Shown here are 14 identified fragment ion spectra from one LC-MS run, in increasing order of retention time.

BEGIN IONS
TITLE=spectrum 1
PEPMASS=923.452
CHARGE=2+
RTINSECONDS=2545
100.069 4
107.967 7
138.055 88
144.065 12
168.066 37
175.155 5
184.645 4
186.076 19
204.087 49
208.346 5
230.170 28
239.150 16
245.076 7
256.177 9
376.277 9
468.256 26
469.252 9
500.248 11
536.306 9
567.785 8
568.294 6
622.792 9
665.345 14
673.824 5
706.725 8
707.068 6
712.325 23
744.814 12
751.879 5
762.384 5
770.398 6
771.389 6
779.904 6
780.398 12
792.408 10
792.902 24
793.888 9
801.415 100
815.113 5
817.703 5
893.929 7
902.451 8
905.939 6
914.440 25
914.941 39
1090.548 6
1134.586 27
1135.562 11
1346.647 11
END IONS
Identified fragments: 376.28 = y(1), 536.31 = y(2), 665.35 = y(3), 1134.59 = y(7), 567.79 = y(7)^2, 1346.65 = y(9), 673.82 = y(9)^2, 751.88 = y(10)^2, 801.42 = y(11)^2, 245.08 = b(2), 500.25 = b(4), 712.33 = b(6), 792.41 = y(11)-H2O^2, 792.90 = y(11)-NH3^2, 914.44 = parent-H2O^2, 914.94 = parent-NH3^2, 256.18 = internal VR, 468.26 = internal DVRP, 230.17 = intact tag
Call: EDVRPDTPRDEC[Carbamidomethyl]K[TMT6plex] [confident, 99%]
Explained intensity: 50%
Precursor neutral mass: 1844.889 Da
Stretches of unproven order: E1-D2, P5-D6, T7-D10

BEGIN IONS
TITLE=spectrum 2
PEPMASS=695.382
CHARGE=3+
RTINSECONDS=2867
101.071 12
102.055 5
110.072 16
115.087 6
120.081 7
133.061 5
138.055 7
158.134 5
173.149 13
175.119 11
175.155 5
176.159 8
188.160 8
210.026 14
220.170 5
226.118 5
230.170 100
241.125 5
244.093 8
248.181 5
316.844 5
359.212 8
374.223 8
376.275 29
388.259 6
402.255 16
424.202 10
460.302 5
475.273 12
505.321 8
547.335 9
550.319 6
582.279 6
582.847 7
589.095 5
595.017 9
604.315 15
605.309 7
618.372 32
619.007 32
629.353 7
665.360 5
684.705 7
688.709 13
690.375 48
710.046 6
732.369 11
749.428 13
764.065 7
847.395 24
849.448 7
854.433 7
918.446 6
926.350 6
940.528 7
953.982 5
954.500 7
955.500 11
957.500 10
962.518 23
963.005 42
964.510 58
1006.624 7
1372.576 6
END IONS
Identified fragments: 376.28 = y(1), 505.32 = y(2), 460.30 = y(4)^2, 1006.62 = y(5), 547.34 = y(6)^2, 582.85 = y(7)^2, 618.37 = y(8)^2, 374.22 = b(2), 475.27 = b(3), 604.32 = b(4), 732.37 = b(5), 847.40 = b(6), 918.45 = b(7), 688.71 = parent-H2O^3, 101.07 = imm. Q, 102.06 = imm. E, 230.17 = intact tag
Call: [TMT6plex]-GSTEQDAASSGK[TMT6plex]EK[TMT6plex] at M+2 [confident, 99%]
Explained intensity: 37%
Precursor neutral mass: 2083.124 Da (M+2 peak)
Stretches of unproven order: G1-S2, G11-K12

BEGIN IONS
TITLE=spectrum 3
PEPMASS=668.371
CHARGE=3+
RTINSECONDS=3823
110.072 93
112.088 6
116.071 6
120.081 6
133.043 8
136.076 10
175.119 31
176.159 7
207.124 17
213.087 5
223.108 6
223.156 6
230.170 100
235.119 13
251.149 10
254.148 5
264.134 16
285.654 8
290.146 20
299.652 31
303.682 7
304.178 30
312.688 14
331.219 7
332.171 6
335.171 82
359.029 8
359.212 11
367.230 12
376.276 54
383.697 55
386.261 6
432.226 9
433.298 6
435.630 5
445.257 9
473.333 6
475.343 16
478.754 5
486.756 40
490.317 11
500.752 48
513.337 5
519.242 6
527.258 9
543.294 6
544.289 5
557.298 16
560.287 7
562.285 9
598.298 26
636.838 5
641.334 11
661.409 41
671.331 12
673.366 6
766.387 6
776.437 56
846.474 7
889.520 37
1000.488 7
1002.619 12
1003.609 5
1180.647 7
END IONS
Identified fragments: 376.28 = y(1), 475.34 = y(2), 661.41 = y(4), 776.44 = y(5), 889.52 = y(6), 367.23 = b(1), 527.26 = b(2), 264.13 = b(2)^2, 598.30 = b(3), 299.65 = b(3)^2, 335.17 = b(4)^2, 766.39 = b(5), 383.70 = b(5)^2, 432.23 = b(6)^2, 500.75 = b(7)^2, 557.30 = b(8)^2, 207.12 = internal PH-CO, 223.16 = internal HL-CO, 235.12 = internal PH, 251.15 = internal HL, 332.17 = internal PPH, 445.26 = internal PPHL, 673.37 = internal PPHLLN[Deamidated], 110.07 = imm. H, 133.04 = imm. C(cam), 230.17 = intact tag
Call: [TMT6plex]-HC[Carbamidomethyl]AAPPHLLN[Deamidated]GEVK[TMT6plex] at M+1 [fairly confident, 90%]
Explained intensity: 68%
Precursor neutral mass: 2002.091 Da (M+1 peak)
Stretches of unproven order: G11-E12

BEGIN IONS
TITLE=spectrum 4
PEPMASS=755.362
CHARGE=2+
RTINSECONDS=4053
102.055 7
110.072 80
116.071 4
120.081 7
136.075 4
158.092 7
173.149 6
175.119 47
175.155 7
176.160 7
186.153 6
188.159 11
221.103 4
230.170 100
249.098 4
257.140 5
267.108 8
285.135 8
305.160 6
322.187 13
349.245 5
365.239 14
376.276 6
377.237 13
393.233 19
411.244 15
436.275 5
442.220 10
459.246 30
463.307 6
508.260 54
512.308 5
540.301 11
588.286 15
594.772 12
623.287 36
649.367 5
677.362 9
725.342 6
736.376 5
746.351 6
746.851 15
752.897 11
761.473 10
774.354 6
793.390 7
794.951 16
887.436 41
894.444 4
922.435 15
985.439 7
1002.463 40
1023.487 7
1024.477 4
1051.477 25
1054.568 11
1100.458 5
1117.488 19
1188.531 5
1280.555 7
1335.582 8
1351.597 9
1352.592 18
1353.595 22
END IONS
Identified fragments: 175.12 = y(1), 322.19 = y(2), 459.25 = y(3), 588.29 = y(4), 774.35 = y(6), 887.44 = y(7), 1002.46 = y(8), 1117.49 = y(9), 393.23 = b(1), 508.26 = b(2), 623.29 = b(3), 736.38 = b(4), 793.39 = b(5), 922.44 = b(6), 1051.48 = b(7), 1188.53 = b(8), 594.77 = b(8)^2, 158.09 = y(1)-NH3, 305.16 = y(2)-NH3, 442.22 = y(3)-NH3, 985.44 = y(8)-NH3, 1100.46 = y(9)-NH3, 365.24 = a(1), 894.44 = a(6), 1023.49 = a(7), 746.35 = parent-H2O^2, 746.85 = parent-NH3^2, 249.10 = internal EH-H2O, 257.14 = internal HF-CO, 267.11 = internal EH, 285.14 = internal HF, 102.06 = imm. E, 110.07 = imm. H, 120.08 = imm. F, 136.08 = imm. Y, 230.17 = intact tag
Call: [TMT6plex]-YN[Deamidated]DLGEEHFR [confident, 99%]
Explained intensity: 74%
Precursor neutral mass: 1508.709 Da
Stretches of unproven order: none

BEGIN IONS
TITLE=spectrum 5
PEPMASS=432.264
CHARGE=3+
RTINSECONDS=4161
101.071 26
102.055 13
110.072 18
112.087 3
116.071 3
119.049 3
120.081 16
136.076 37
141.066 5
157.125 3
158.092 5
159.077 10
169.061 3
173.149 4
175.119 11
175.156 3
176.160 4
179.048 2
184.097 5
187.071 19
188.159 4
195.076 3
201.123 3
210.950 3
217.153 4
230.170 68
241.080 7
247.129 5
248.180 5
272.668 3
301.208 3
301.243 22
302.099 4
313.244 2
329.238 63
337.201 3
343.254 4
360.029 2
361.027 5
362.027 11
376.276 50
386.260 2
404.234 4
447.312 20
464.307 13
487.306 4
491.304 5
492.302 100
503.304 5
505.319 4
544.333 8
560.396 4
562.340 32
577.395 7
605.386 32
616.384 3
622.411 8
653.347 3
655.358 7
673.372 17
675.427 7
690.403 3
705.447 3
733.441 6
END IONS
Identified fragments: 376.28 = y(1), 217.15 = y(2)^2, 562.34 = y(3), 690.40 = y(4), 329.24 = b(1), 492.30 = b(2), 605.39 = b(3), 733.44 = b(4), 544.33 = y(3)-H2O, 272.67 = y(3)-H2O^2, 673.37 = y(4)-NH3, 301.24 = a(1), 464.31 = a(2), 577.40 = a(3), 705.45 = a(4), 159.08 = internal EG-CO, 169.06 = internal EG-H2O, 187.07 = internal EG, 101.07 = imm. Q, 102.06 = imm. E, 136.08 = imm. Y, 230.17 = intact tag
Call: [TMT6plex]-VYLQEGK[TMT6plex] [confident, 99%]
Explained intensity: 71%
Precursor neutral mass: 1293.770 Da
Stretches of unproven order: none

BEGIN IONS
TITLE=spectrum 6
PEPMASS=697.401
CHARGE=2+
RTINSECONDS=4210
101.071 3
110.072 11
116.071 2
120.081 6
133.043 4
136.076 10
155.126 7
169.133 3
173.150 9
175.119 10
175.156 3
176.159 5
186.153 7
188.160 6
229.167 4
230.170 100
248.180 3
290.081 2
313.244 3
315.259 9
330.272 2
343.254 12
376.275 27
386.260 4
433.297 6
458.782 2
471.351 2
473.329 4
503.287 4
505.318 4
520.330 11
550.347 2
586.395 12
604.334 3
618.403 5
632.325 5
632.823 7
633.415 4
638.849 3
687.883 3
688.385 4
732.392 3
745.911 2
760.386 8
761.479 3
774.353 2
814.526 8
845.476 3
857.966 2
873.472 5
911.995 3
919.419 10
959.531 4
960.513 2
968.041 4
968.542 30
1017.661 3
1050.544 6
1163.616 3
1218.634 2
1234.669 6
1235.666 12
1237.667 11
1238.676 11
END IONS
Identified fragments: 376.28 = y(1), 433.30 = y(2), 520.33 = y(3), 633.42 = y(4), 761.48 = y(5), 1050.54 = y(7), 343.25 = b(1), 503.29 = b(2), 632.33 = b(3), 760.39 = b(4), 873.47 = b(5), 960.51 = b(6), 315.26 = a(1), 604.33 = a(3), 732.39 = a(4), 845.48 = a(5), 688.39 = parent-NH3^2, 101.07 = imm. Q, 133.04 = imm. C(cam), 230.17 = intact tag
Call: [TMT6plex]-LC[Carbamidomethyl]EQLSGK[TMT6plex] at M+1 [confident, 99%]
Explained intensity: 46%
Precursor neutral mass: 1392.787 Da (M+1 peak)
Stretches of unproven order: none

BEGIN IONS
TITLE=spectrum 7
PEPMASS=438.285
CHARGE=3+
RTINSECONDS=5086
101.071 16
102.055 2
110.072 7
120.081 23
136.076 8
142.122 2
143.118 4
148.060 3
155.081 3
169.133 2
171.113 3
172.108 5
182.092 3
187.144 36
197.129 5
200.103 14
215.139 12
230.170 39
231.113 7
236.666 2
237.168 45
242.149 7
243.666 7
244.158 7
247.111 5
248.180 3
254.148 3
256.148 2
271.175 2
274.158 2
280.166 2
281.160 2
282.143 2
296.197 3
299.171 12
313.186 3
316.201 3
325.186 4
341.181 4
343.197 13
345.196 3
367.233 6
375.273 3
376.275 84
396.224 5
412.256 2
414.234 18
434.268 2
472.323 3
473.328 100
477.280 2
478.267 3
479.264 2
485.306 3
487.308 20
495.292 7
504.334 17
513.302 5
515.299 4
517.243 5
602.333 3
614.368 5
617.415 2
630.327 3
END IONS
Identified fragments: 376.28 = y(1), 473.33 = y(2), 237.17 = y(2)^2, 215.14 = b(2), 343.20 = b(3), 414.23 = b(4), 513.30 = b(5), 197.13 = b(2)-H2O, 325.19 = b(3)-H2O, 396.22 = b(4)-H2O, 495.29 = b(5)-H2O, 187.14 = a(2), 485.31 = a(5), 143.12 = internal AV-CO, 171.11 = internal AV, 172.11 = internal QA-CO, 200.10 = internal QA, 242.15 = internal IQ, 299.17 = internal QAV, 313.19 = internal IQA, 412.26 = internal IQAV, 101.07 = imm. Q, 230.17 = intact tag
Call: TIQAVLTIPK[TMT6plex] [confident, 99%]
Explained intensity: 70%
Precursor neutral mass: 1311.833 Da
Stretches of unproven order: T1-I2, L6-I8

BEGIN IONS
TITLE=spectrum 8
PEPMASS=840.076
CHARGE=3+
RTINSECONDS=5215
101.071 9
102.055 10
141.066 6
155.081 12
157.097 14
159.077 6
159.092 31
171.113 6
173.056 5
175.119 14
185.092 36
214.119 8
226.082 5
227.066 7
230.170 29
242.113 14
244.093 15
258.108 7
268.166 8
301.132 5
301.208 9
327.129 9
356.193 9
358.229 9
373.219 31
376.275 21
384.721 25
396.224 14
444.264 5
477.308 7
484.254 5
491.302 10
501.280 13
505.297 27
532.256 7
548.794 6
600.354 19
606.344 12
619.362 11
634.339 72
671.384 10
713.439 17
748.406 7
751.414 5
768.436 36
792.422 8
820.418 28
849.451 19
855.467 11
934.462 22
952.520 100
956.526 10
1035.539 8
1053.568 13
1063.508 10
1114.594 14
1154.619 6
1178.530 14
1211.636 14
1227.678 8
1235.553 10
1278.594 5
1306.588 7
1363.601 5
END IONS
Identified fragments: 175.12 = y(1), 373.22 = y(3), 501.28 = y(4), 671.38 = y(6), 768.44 = y(7), 384.72 = y(7)^2, 855.47 = y(8), 952.52 = y(9), 1053.57 = y(10), 1154.62 = y(11), 1211.64 = y(12), 301.21 = b(1), 358.23 = b(2), 505.30 = b(3), 634.34 = b(4), 820.42 = b(5), 934.46 = b(6), 1063.51 = b(7), 1178.53 = b(8), 1235.55 = b(9), 1306.59 = b(10), 1363.60 = b(11), 356.19 = y(3)-NH3, 484.25 = y(4)-NH3, 751.41 = y(7)-NH3, 606.34 = a(4), 792.42 = a(5), 1278.59 = a(10), 141.07 = internal GT-H2O, 155.08 = internal PG, 157.10 = internal PS-CO, 159.08 = internal GT, 171.11 = internal GL, 173.06 = internal DG, 185.09 = internal PS, 226.08 = internal NE-H2O, 242.11 = internal SPG, 244.09 = internal NE, 268.17 = internal PGL, 396.22 = internal PGLQ, 101.07 = imm. Q, 102.06 = imm. E, 159.09 = imm. W, 230.17 = intact tag
Call: [TMT6plex]-AGFEWNEDGAGTTPSPGLQPTR at M+1 [confident, 99%]
Explained intensity: 79%
Precursor neutral mass: 2517.206 Da (M+1 peak)
Stretches of unproven order: G17-L18, P20-T21

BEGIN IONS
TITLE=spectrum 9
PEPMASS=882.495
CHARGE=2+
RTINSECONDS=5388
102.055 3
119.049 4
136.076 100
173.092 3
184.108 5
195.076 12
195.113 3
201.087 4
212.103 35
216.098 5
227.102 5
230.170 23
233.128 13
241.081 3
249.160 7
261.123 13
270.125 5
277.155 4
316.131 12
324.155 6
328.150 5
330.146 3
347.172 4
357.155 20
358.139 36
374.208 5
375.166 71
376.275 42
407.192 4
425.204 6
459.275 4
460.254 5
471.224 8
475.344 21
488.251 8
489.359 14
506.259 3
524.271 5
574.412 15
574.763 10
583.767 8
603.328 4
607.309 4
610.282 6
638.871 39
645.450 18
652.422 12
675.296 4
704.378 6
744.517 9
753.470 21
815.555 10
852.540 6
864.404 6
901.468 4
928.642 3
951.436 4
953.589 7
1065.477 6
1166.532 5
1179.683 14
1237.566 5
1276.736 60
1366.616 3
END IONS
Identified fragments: 376.28 = y(1), 489.36 = y(2), 652.42 = y(3), 753.47 = y(4), 852.54 = y(5), 953.59 = y(6), 1179.68 = y(8), 1276.74 = y(9), 638.87 = y(9)^2, 212.10 = b(2), 375.17 = b(3), 488.25 = b(4), 195.08 = b(2)-NH3, 357.16 = b(3)-H2O, 358.14 = b(3)-NH3, 471.22 = b(4)-NH3, 184.11 = a(2), 347.17 = a(3), 460.25 = a(4), 195.11 = internal PP, 227.10 = internal PE, 233.13 = internal PY-CO, 249.16 = internal YL-CO, 261.12 = internal PY, 277.16 = internal YL, 324.16 = internal PPE, 328.15 = internal PET, 374.21 = internal PYL, 425.20 = internal PPET, 524.27 = internal PPETV, 102.06 = imm. E, 136.08 = imm. Y, 230.17 = intact tag
Call: NPYLPPETVTYLK[TMT6plex] [confident, 99%]
Explained intensity: 75%
Precursor neutral mass: 1762.975 Da
Stretches of unproven order: N1-P2, P6-E7

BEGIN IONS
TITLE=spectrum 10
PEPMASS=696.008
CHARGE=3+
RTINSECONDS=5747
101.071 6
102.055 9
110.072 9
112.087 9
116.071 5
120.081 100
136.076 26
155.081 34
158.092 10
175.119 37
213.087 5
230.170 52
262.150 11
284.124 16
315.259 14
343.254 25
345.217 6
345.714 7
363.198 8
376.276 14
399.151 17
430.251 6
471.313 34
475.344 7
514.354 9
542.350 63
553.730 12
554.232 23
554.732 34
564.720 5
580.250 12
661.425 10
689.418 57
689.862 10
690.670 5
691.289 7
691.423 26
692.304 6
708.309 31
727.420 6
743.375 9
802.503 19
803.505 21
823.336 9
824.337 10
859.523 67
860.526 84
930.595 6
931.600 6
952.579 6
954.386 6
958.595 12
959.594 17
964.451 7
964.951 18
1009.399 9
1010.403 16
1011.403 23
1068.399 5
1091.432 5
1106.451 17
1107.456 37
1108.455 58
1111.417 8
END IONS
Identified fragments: 175.12 = y(1), 262.15 = y(2), 363.20 = y(3), 580.25 = y(5), 708.31 = y(6), 823.34 = y(7), 564.72 = y(10)^2, 343.25 = b(1), 471.31 = b(2), 542.35 = b(3), 689.42 = b(4), 802.50 = b(5), 859.52 = b(6), 958.60 = b(7), 158.09 = y(1)-NH3, 691.29 = y(6)-NH3, 1111.42 = y(10)-NH3, 315.26 = a(1), 514.35 = a(3), 661.43 = a(4), 930.60 = a(7), 155.08 = internal PG, 101.07 = imm. Q, 112.09 = imm. R-NH3, 120.08 = imm. F, 230.17 = intact tag, 931.60 = a(7) iso1
Call: [TMT6plex]-LQAFLGVPGEDQGC[Carbamidomethyl]TSR, carrying a sodium ion in place of a proton (+21.982 Da) at an undetermined site [fairly confident, 90%]
Precursor neutral mass: 2085.002 Da

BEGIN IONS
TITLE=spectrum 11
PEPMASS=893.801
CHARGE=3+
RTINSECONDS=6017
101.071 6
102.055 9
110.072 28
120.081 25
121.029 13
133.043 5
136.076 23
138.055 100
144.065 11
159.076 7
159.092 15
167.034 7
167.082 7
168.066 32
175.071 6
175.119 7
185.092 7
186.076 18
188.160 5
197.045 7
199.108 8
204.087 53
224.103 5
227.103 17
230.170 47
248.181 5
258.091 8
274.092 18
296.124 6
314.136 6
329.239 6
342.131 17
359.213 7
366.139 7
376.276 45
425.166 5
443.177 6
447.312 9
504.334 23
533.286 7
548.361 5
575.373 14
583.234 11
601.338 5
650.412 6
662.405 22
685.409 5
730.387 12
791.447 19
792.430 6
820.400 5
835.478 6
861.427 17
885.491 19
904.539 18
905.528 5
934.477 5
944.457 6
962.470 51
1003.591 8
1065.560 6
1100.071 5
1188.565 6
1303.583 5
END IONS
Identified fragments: 376.28 = y(1), 504.33 = y(2), 575.37 = y(3), 662.41 = y(4), 791.45 = y(5), 904.54 = y(6), 1003.59 = y(7), 359.21 = b(1), 601.34 = b(3), 730.39 = b(4), 861.43 = b(5), 962.47 = b(6), 1188.57 = b(8), 1303.58 = b(9), 944.46 = b(6)-H2O, 934.48 = a(6), 342.13 = internal PED, 443.18 = internal TPED, 101.07 = imm. Q, 102.06 = imm. E, 230.17 = intact tag
Call: [TMT6plex]-EIEEMTPEDTGTLVLESAQK[TMT6plex] at M+1 [confident, 99%]
Explained intensity: 38%
Precursor neutral mass: 2678.381 Da (M+1 peak)
Stretches of unproven order: I2-E3, P7-E8, T10-L13

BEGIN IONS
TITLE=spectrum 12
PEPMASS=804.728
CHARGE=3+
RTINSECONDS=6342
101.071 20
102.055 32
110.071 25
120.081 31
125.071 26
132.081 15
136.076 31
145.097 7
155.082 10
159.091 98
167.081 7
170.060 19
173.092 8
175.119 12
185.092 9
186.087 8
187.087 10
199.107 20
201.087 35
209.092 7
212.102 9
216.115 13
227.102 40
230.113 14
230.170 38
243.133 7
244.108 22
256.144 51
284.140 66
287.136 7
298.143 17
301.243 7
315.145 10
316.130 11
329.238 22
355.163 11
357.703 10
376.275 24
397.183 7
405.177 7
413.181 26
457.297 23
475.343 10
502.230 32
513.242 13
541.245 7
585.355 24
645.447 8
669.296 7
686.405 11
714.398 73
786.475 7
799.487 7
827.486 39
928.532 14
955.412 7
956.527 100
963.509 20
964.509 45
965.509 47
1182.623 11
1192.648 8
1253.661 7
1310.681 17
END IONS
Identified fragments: 405.18 = y(3), 502.23 = y(4), 329.24 = b(1), 457.30 = b(2), 585.36 = b(3), 714.40 = b(4), 827.49 = b(5), 956.53 = b(6), 1182.62 = b(8), 1253.66 = b(9), 1310.68 = b(10), 201.09 = y(2)-H2O, 669.30 = y(6)-H2O, 301.24 = a(1), 686.41 = a(4), 799.49 = a(5), 928.53 = a(6), 287.14 = internal QTG, 315.15 = internal AGW, 355.16 = internal PEAG, 413.18 = internal PWE, 101.07 = imm. Q, 102.06 = imm. E, 159.09 = imm. W, 230.17 = intact tag
Call: [TMT6plex]-VQQELEPEAGWQTGQPWEA [confident, 99%]
Explained intensity: 49%
Precursor neutral mass: 2411.162 Da
Stretches of unproven order: P7-E8, W11-Q15, W17-A19

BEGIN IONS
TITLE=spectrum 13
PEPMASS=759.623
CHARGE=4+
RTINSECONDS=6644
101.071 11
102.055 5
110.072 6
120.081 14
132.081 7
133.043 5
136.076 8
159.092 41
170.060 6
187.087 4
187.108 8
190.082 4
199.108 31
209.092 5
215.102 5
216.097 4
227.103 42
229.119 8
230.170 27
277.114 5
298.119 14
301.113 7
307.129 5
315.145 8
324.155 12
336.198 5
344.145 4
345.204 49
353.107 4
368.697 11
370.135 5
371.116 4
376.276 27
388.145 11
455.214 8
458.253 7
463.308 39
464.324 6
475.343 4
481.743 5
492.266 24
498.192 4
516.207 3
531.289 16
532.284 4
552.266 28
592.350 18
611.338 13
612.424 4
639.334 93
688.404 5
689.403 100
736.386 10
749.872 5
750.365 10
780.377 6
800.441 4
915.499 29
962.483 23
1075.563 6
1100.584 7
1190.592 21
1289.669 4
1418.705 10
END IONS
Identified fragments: 376.28 = y(1), 463.31 = y(2), 592.35 = y(3), 689.40 = y(4), 345.20 = y(4)^2, 915.50 = y(6), 458.25 = y(6)^2, 1100.58 = y(8), 492.27 = b(2), 639.33 = b(3), 736.39 = b(4), 962.48 = b(6), 1075.56 = b(7), 1190.59 = b(8), 1289.67 = b(9), 1418.71 = b(10), 336.20 = y(4)-H2O^2, 800.44 = y(5)-H2O, 611.34 = a(3), 187.11 = internal DV-CO, 199.11 = internal PE-CO, 209.09 = internal PE-H2O, 215.10 = internal DV, 216.10 = internal QS, 227.10 = internal PE, 229.12 = internal ID, 301.11 = internal N[Deamidated]GQ, 315.15 = internal WQ, 324.16 = internal PPE, 344.15 = internal DVE, 388.15 = internal QSN[Deamidated]G, 455.21 = internal PEID, 552.27 = internal PPEID, 101.07 = imm. Q, 102.06 = imm. E, 120.08 = imm. F, 159.09 = imm. W, 230.17 = intact tag
Call: [TMT6plex]-DFFPPEIDVEWQSN[Deamidated]GQPEPESK[TMT6plex] at M+1 [fairly confident, 85%] or none of these [doubtful, 15%]
Explained intensity: 83%
Precursor neutral mass: 3034.463 Da (M+1 peak)
Stretches of unproven order: D1-F2, P5-E6, W11-N14, G15-Q16, P17-E18

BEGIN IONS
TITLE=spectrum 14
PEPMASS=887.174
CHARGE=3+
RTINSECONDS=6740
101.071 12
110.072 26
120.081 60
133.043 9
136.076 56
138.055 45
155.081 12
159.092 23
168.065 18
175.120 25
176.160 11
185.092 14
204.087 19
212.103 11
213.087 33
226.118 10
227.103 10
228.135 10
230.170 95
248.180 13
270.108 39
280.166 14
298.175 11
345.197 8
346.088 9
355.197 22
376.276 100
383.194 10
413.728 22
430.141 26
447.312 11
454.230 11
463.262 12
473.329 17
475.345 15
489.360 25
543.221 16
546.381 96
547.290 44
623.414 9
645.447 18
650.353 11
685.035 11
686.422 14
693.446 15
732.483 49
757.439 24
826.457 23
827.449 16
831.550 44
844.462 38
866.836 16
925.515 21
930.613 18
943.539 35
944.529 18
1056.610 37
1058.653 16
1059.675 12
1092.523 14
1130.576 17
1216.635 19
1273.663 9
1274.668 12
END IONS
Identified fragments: 376.28 = y(1), 489.36 = y(2), 546.38 = y(3), 645.45 = y(4), 732.48 = y(5), 831.55 = y(6), 930.61 = y(7), 345.20 = b(1), 547.29 = b(3), 757.44 = b(5), 844.46 = b(6), 943.54 = b(7), 1056.61 = b(8), 1216.64 = b(9), 1273.66 = b(10), 826.46 = b(6)-H2O, 925.52 = b(7)-H2O, 270.11 = internal GPD, 280.17 = internal PLS-H2O, 298.18 = internal PLS, 383.19 = internal GPDI, 430.14 = internal C[Carbamidomethyl]GPD, 454.23 = internal PDIQ, 101.07 = imm. Q, 133.04 = imm. C(cam), 230.17 = intact tag, 1274.67 = b(10) iso1
Call: [TMT6plex]-DTTPLSVLC[Carbamidomethyl]GPDIQVVSVGIK[TMT6plex] at M+3 [confident, 98%]
Explained intensity: 55%
Precursor neutral mass: 2658.500 Da (M+3 peak)
Stretches of unproven order: P4-L5, P11-Q14

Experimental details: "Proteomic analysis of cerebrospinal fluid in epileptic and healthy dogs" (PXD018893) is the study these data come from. Origin (species): Canis lupus familiaris. The sample: material: cerebrospinal fluid. The protein sample was treated with trypsin for digestion. Instrument = Q Exactive Plus.